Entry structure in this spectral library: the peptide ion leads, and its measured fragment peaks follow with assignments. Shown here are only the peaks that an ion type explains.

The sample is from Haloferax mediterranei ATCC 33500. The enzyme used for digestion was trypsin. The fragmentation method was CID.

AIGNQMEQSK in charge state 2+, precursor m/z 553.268
84.045 94 immonium E-H2O
86.096 109 immonium L/I
157.135 999 a2
185.130 506 b2
234.147 91 y2
242.153 132 b3
432.708 92 y7++
491.245 44 y4
921.419 189 y8
ID confidence: 0.99

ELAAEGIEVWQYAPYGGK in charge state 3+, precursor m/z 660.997
70.065 111 immonium P
72.080 671 immonium V
84.044 214 immonium E-H2O
86.096 361 immonium L/I
101.070 278 immonium Q
102.054 225 a1
129.102 154 y1-H2O
136.075 423 immonium Y
159.090 999 immonium W
201.084 158 int. AE
215.138 275 a2
225.121 125 b2-H2O
243.133 105 b2
261.156 225 y3
296.161 242 b3-H2O
314.169 140 b3
367.199 209 b4-H2O
385.206 105 b4
429.195 97 int. EGIE
442.225 153 y8++
496.234 112 b5-H2O
514.250 91 b5
521.271 888 y5
535.252 148 y9++
543.255 97 int. EVWQ
571.261 150 b6
592.308 431 y6
666.344 71 b7-H2O
684.349 148 b7
755.370 609 y7
813.389 209 b8
866.411 101 y8-NH3
883.429 321 y8
912.469 288 b9
1069.499 140 y9
ID confidence: 0.99

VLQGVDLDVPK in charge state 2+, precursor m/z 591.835
70.063 79 immonium P
72.080 184 immonium V
86.094 337 immonium L/I
101.070 362 immonium Q
185.164 999 a2
213.159 708 b2
226.154 100 y2-H2O
244.163 641 y2
341.216 204 b3
476.754 161 y9-H2O++
485.760 381 y9++
542.301 188 y10++
571.347 44 y5
686.376 259 y6
725.421 45 b7
785.423 62 y7
840.442 65 b8
842.464 372 y8
939.509 38 b9
953.491 64 y9-NH3
970.514 295 y9
ID confidence: 0.90